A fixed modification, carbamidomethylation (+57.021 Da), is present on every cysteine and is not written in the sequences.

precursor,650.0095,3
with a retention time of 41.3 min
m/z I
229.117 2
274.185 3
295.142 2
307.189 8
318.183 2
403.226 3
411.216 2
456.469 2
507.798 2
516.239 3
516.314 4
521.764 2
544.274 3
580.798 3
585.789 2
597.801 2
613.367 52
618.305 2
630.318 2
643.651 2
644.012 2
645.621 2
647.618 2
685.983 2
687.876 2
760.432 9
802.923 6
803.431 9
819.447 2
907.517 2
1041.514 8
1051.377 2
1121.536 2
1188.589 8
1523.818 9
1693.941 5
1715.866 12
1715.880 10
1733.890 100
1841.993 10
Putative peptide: TIETERPDVFFPIEVR
Chance of being right: 99%
Not ruled out: -
Modified residues: none; Elemental formula: C89H138N22O27; Precursor mass error: -1.8 ppm; Explained intensity: 77%; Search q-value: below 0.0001; Protein match: FAD-linked oxidoreductase (CCNA_01277, A0A0H3C651); Residues: 357-372; Organism: Caulobacter vibrioides; Precursor neutral mass: 1947.007 Da; Residues whose order the peaks leave open: T1-I2, T4-E5, R6-V9, V15-R16
Peak identities: 274.19 [y2]; 403.23 [y3]; 516.31 [y4]; 613.37 [y5]; 307.19 [y5²⁺]; 760.43 [y6]; 907.52 [y7]; 687.88 [y11²⁺]; 802.92 [y13²⁺]; 1733.89 [y14]; 1041.51 [b9]; 1188.59 [b10]; 1715.88 [y14-H2O]; 585.79 [b10-H2O²⁺]; 644.01 [prec-H2O³⁺]; 229.12 [internal EV]; 295.14 [internal FF]; 516.24 [internal ETER]; 803.43 [y13²⁺ iso1]

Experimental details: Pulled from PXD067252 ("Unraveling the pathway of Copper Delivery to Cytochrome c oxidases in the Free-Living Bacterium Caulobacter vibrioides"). Sampled organism(s): Caulobacter vibrioides NA1000. Sample details: strain: NA1000; material: whole cells. Protein cleavage by trypsin. Spectra from timsTOF Pro.